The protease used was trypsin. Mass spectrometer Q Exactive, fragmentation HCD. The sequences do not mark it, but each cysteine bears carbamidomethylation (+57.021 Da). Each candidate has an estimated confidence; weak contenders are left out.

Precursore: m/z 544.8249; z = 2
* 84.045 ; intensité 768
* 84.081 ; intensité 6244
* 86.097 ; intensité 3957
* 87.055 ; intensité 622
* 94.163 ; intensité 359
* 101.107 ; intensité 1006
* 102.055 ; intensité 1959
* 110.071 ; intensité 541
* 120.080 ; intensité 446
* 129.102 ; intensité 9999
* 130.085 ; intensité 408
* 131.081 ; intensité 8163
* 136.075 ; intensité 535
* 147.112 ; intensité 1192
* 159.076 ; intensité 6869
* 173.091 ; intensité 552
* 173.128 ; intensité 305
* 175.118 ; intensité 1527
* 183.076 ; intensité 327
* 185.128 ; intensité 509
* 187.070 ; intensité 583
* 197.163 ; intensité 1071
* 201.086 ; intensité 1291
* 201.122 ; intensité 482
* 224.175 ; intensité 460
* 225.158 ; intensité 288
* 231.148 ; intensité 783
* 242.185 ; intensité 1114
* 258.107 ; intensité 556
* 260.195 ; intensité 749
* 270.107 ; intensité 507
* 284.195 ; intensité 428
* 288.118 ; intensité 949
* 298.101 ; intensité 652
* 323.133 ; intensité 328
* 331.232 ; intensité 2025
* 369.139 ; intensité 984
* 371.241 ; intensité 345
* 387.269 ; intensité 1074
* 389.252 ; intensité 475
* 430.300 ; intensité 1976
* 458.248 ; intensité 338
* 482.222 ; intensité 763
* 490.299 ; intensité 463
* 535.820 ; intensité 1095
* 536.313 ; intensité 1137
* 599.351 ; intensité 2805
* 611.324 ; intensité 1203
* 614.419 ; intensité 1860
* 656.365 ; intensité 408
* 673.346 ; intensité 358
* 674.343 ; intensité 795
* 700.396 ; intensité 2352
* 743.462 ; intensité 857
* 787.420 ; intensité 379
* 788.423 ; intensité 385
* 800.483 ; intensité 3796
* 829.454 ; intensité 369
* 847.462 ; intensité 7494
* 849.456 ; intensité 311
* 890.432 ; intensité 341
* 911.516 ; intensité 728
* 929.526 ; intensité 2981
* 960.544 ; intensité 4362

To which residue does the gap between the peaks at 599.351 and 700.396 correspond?
Gap 101.045: threonine (T), residue mass 101.048.

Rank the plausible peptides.
KLFTPDLVR
Estimated confidence: 0.99
Also possible: nothing close

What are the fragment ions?
y7 (847.462) | immonium K-NH3 (84.081) | y8 (960.544) | immonium L/I (86.097) | y5 (599.351) | y6 (700.396) | y1 (175.118) | prec-NH3 2+ (536.313) | b2 (242.185) | prec-H2O 2+ (535.820) | y3 (387.269) | a1 (101.107) | b3 (389.252) | b4 (490.299) | b2-H2O (224.175) | immonium F (120.080) | y7-H2O (829.454) | b3-H2O (371.241) | b2-NH3 (225.158)

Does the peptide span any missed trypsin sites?
1, after K1.